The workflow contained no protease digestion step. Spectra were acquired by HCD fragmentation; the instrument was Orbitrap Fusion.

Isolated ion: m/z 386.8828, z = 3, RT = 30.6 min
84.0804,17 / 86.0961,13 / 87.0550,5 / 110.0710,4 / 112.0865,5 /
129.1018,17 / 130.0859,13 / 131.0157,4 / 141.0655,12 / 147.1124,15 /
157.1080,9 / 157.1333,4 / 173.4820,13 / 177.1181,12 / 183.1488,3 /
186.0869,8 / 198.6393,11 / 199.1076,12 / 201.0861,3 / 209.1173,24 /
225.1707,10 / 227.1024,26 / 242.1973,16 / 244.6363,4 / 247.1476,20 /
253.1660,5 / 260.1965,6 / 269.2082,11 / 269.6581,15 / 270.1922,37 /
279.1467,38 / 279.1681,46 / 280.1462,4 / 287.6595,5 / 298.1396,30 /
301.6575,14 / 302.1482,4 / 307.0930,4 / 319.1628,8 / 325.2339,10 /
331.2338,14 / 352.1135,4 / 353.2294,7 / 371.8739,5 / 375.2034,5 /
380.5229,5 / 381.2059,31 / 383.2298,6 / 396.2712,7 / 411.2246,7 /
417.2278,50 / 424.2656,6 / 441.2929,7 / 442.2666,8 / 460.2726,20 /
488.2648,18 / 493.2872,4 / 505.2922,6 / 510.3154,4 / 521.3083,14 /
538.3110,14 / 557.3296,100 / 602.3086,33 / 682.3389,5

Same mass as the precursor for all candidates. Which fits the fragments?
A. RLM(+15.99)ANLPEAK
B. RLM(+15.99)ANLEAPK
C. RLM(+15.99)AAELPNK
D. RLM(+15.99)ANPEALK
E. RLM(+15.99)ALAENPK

Answer: D
For the b and y ions, the match counts are 10 for A, 10 for B, 6 for C, 13 for D and 6 for E.

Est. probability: 0.99
Fragment assignments: 147.1124 -> y1, 260.1965 -> y2, 331.2338 -> y3, 460.2726 -> y4, 557.3296 -> y5, 279.1681 -> y5++, 270.1922 -> b2, 417.2278 -> b3, 209.1173 -> b3++, 488.2648 -> b4, 244.6363 -> b4++, 602.3086 -> b5, 301.6575 -> b5++, 129.1018 -> y1-H2O, 130.0859 -> y1-NH3, 442.2666 -> y4-H2O, 253.1660 -> b2-NH3, 353.2294 -> b3-CH4SO, 424.2656 -> b4-CH4SO, 538.3110 -> b5-CH4SO, 682.3389 -> b6-NH3, 242.1973 -> a2, 381.2059 -> precursor-NH3+++, 186.0869 -> internal AN, 199.1076 -> internal PE-CO, 201.0861 -> internal EA, 227.1024 -> internal PE, 298.1396 -> internal PEA, 411.2246 -> internal PEAL, 84.0804 -> Imm-K-NH3, 86.0961 -> Imm-L/I, 87.0550 -> Imm-N, 112.0865 -> Imm-R-NH3